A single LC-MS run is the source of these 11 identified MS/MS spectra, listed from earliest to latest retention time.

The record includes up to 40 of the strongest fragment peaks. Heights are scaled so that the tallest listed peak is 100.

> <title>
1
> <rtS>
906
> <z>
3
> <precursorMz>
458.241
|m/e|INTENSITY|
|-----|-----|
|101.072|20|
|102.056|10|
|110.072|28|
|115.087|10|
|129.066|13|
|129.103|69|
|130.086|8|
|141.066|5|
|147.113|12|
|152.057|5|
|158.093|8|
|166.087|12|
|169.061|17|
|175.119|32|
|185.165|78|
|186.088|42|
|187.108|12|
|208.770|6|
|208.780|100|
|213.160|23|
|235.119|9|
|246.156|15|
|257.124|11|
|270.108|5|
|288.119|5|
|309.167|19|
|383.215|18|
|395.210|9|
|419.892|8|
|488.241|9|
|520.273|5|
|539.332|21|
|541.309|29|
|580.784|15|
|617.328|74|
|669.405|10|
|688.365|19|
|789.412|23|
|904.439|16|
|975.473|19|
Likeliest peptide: IVGQADTAPHHAR
Match confidence: 0.99
Matched intensity: 59%
What each peak is: imm Q at 101.072, imm H at 110.072, y1-NH3 at 158.093, y1 at 175.119, a2 at 185.165, GQ internal at 186.088, b2 at 213.160, PH internal at 235.119, y2 at 246.156, GQA internal at 257.124, ADT-H2O internal at 270.108, ADT internal at 288.119, y5^2+ at 309.167, y3 at 383.215, y7^2+ at 395.210, y9^2+ at 488.241, y4 at 520.273, y11^2+ at 580.784, y5 at 617.328, y6 at 688.365, y7 at 789.412, y8 at 904.439, y9 at 975.473

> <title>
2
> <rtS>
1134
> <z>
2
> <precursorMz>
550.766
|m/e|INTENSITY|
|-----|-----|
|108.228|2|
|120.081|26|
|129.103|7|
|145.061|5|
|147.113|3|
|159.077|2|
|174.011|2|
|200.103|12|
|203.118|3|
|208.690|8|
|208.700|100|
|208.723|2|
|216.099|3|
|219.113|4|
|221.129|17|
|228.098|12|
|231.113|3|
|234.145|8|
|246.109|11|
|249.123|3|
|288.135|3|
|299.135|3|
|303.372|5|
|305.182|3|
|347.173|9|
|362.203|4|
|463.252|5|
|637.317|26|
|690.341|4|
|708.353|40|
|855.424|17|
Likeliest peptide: SGTFASSTGASK
Match confidence: 0.99
Matched intensity: 58%
What each peak is: imm F at 120.081, y1-H2O at 129.103, b2 at 145.061, y1 at 147.113, GT internal at 159.077, GAS internal at 216.099, FA internal at 219.113, TF-CO internal at 221.129, b3-H2O at 228.098, TF-H2O internal at 231.113, y2 at 234.145, b3 at 246.109, TF internal at 249.123, y3 at 305.182, y4 at 362.203, y5 at 463.252, y7 at 637.317, y8-H2O at 690.341, y8 at 708.353, y9 at 855.424

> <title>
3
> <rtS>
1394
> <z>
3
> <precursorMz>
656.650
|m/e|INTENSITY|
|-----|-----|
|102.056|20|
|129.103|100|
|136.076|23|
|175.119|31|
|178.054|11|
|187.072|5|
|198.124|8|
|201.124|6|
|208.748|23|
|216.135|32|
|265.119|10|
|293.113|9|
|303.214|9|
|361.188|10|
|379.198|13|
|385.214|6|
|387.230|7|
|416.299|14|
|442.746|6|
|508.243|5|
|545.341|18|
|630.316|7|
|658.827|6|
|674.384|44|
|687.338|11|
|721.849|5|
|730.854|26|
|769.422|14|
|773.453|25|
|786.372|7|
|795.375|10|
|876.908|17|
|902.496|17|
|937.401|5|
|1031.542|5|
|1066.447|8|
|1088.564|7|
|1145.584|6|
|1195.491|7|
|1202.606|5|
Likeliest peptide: SKYESGGGGGGEEVEELKR
Match confidence: 0.99
Matched intensity: 73%
What each peak is: imm E at 102.056, imm Y at 136.076, y1 at 175.119, GE internal at 187.072, b2-H2O at 198.124, b2 at 216.135, YE-CO internal at 265.119, YE internal at 293.113, y2 at 303.214, b3-H2O at 361.188, b3 at 379.198, y6^2+ at 387.230, y3 at 416.299, y7-H2O^2+ at 442.746, b4 at 508.243, y4 at 545.341, y12^2+ at 630.316, y13^2+ at 658.827, y5 at 674.384, y14^2+ at 687.338, y15-H2O^2+ at 721.849, y15^2+ at 730.854, y6 at 773.453, y16-H2O^2+ at 786.372, y16^2+ at 795.375, y17^2+ at 876.908, y7 at 902.496, b11 at 937.401, y8 at 1031.542, b12 at 1066.447, y9 at 1088.564, y10 at 1145.584, b13 at 1195.491, y11 at 1202.606

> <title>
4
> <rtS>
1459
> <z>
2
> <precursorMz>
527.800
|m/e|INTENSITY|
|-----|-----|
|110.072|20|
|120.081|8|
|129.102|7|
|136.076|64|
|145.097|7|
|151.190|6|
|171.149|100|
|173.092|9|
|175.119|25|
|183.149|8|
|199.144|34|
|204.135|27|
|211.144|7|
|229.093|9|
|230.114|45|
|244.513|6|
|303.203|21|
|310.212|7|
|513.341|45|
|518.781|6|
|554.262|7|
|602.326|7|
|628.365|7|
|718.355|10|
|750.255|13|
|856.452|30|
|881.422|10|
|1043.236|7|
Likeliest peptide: VVNNDPIVGK
Match confidence: 0.99
Matched intensity: 55%
What each peak is: y1-H2O at 129.102, a2 at 171.149, PI-CO internal at 183.149, b2 at 199.144, y2 at 204.135, PI internal at 211.144, NN internal at 229.093, y3 at 303.203, PIV internal at 310.212, y5 at 513.341, y6 at 628.365, y8 at 856.452

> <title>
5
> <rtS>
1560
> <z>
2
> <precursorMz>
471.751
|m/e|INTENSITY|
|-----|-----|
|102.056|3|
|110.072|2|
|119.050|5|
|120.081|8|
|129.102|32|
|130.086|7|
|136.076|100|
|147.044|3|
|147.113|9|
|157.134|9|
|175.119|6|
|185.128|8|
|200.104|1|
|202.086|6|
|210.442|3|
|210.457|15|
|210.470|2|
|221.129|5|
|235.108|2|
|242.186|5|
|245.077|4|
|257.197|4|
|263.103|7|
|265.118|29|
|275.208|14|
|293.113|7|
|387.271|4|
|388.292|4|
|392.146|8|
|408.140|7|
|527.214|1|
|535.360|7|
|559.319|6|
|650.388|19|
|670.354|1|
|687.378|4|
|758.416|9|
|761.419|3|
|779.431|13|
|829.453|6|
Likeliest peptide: YEDFIKK
Match confidence: 0.99
Matched intensity: 75%
What each peak is: imm E at 102.056, imm F at 120.081, y1-H2O at 129.102, y1-NH3 at 130.086, imm Y at 136.076, y1 at 147.113, DF-CO internal at 235.108, IK internal at 242.186, ED internal at 245.077, y2-H2O at 257.197, DF internal at 263.103, a2 at 265.118, y2 at 275.208, b2 at 293.113, y3 at 388.292, EDF internal at 392.146, b3 at 408.140, y4 at 535.360, y5 at 650.388, y6-H2O at 761.419, y6 at 779.431

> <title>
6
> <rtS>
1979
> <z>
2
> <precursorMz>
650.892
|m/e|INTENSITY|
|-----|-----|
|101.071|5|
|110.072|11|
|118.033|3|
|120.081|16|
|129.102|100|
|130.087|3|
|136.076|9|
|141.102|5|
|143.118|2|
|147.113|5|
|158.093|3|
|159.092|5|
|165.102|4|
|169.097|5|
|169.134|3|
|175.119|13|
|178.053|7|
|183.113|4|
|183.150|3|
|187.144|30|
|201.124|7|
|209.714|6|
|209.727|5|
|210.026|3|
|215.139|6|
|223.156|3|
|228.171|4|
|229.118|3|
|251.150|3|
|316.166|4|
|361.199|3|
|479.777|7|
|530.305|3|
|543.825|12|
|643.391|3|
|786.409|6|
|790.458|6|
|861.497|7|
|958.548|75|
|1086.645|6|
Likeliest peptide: TIKPAFIQQVR
Match confidence: 0.99
Matched intensity: 50%
What each peak is: imm Q at 101.071, imm F at 120.081, PA-CO internal at 141.102, y1-NH3 at 158.093, PA internal at 169.097, y1 at 175.119, a2 at 187.144, b2 at 215.139, PAF internal at 316.166, y8^2+ at 479.777, y4 at 530.305, y9^2+ at 543.825, y5 at 643.391, y6 at 790.458, y7 at 861.497, y8 at 958.548, y9 at 1086.645

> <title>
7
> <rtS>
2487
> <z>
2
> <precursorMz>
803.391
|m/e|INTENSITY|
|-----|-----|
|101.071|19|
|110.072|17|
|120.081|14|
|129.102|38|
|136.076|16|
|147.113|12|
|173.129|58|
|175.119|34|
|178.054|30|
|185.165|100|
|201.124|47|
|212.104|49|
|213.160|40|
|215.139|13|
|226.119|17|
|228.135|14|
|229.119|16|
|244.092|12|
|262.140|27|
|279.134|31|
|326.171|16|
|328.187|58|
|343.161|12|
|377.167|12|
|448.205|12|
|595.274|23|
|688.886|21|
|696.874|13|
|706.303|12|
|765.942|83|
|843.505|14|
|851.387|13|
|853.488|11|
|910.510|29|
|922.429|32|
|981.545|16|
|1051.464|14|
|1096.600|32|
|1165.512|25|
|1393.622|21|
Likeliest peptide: LVDLNEAQQFADDK
Match confidence: 0.99
Matched intensity: 45%
What each peak is: imm Q at 101.071, imm F at 120.081, y1-H2O at 129.102, y1 at 147.113, a2 at 185.165, b2 at 213.160, y2 at 262.140, b3 at 328.187, DLN internal at 343.161, y3 at 377.167, y4 at 448.205, y5 at 595.274, y6-NH3 at 706.303, y7 at 851.387, y8 at 922.429, y9 at 1051.464, y10 at 1165.512, y12 at 1393.622

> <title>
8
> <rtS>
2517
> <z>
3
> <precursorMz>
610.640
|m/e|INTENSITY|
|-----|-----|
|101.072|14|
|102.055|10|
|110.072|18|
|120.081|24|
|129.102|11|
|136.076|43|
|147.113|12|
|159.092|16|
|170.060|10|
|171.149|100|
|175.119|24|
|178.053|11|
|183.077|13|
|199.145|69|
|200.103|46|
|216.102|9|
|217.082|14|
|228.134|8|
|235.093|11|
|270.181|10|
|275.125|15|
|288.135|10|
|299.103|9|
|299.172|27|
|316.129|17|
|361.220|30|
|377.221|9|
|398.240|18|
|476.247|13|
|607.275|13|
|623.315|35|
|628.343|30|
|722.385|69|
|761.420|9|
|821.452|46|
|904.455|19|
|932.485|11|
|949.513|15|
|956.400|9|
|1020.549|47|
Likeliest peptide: HHFGQYGELADVVVMK
Match confidence: 0.90
Matched intensity: 20%
What each peak is: imm Q at 101.072, imm E at 102.055, imm H at 110.072, imm F at 120.081, y1-H2O at 129.102, imm Y at 136.076, y1 at 147.113, b2 at 275.125, y3 at 377.221, b5 at 607.275, y7 at 761.420, b8 at 956.400

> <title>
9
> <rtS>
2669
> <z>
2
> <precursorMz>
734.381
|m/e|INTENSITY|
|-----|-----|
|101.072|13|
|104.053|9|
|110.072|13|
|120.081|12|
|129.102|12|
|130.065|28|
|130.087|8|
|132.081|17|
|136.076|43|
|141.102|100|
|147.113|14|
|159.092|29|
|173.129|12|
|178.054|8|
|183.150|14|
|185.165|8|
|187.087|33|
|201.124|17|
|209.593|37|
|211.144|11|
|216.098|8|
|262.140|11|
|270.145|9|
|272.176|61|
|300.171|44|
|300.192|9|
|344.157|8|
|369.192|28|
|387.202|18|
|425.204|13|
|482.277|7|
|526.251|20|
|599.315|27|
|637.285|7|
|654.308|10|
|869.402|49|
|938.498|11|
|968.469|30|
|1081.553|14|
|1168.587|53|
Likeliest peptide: LWSLVSQQTYDK
Match confidence: 0.99
Matched intensity: 62%
What each peak is: imm Q at 101.072, y1-H2O at 129.102, y1-NH3 at 130.087, imm Y at 136.076, y1 at 147.113, imm W at 159.092, SL-CO internal at 173.129, SL internal at 201.124, SQ internal at 216.098, y2 at 262.140, a2 at 272.176, b2 at 300.171, SLV internal at 300.192, SQQ internal at 344.157, b3-H2O at 369.192, b3 at 387.202, y3 at 425.204, b4-H2O at 482.277, y4 at 526.251, y5-NH3 at 637.285, y5 at 654.308, y7 at 869.402, y8 at 968.469, y9 at 1081.553, y10 at 1168.587

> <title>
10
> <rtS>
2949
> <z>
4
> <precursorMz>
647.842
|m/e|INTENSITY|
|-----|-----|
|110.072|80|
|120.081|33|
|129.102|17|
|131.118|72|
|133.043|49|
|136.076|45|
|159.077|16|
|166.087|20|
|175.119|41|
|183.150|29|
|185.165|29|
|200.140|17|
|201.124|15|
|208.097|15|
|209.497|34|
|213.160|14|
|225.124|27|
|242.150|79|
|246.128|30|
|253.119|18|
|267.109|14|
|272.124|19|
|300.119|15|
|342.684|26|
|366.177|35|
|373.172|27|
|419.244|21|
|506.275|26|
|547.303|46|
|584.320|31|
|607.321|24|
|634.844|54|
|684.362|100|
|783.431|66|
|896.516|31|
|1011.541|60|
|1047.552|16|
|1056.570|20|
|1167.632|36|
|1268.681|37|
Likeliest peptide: LQVEHPITEC[+57.0215]ITGVDIVHQMIR
Match confidence: 0.99
Matched intensity: 72%
What each peak is: imm H at 110.072, imm C(cam) at 133.043, TG internal at 159.077, y1 at 175.119, IV-CO internal at 185.165, IV internal at 213.160, b2-NH3 at 225.124, b2 at 242.150, EH internal at 267.109, GVD internal at 272.124, y5^2+ at 342.684, VEH internal at 366.177, TGVD internal at 373.172, y3 at 419.244, y8^2+ at 506.275, y4 at 547.303, y10^2+ at 584.320, b5 at 607.321, y11^2+ at 634.844, y5 at 684.362, y6 at 783.431, y7 at 896.516, y8 at 1011.541, b9 at 1047.552, y10 at 1167.632, y11 at 1268.681

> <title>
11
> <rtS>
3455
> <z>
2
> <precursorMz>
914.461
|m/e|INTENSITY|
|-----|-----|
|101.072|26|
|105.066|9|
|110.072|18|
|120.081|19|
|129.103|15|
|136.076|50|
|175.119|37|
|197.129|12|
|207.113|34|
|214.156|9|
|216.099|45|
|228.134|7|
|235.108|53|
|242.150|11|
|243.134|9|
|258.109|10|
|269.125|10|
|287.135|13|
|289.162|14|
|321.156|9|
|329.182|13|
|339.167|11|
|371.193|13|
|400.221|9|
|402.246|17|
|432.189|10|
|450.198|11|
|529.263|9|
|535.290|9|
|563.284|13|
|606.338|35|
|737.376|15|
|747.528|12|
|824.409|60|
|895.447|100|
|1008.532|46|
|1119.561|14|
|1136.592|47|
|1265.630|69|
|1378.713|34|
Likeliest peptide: YASQLEQLASMGFLNR
Match confidence: 0.99
Matched intensity: 90%
What each peak is: imm Q at 101.072, imm F at 120.081, imm Y at 136.076, y1 at 175.119, a2 at 207.113, QL-CO internal at 214.156, SQ internal at 216.099, LN internal at 228.134, b2 at 235.108, QL internal at 242.150, LE internal at 243.134, EQ internal at 258.109, ASQ-H2O internal at 269.125, ASQ internal at 287.135, y2 at 289.162, SQL internal at 329.182, QLE internal at 371.193, ASQL internal at 400.221, y3 at 402.246, b4-H2O at 432.189, b4 at 450.198, a5 at 535.290, b5 at 563.284, y5 at 606.338, y6 at 737.376, y7 at 824.409, y8 at 895.447, y9 at 1008.532, y10-NH3 at 1119.561, y10 at 1136.592, y11 at 1265.630, y12 at 1378.713

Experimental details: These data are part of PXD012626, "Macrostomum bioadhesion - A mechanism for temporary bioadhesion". Taxonomy: Macrostomum lignano. Sample conditions: strain: DV1; material: tail tissue; extract: deglycosylated. Cleavage enzyme: trypsin. MS2 spectra: HCD, acquired on Q Exactive.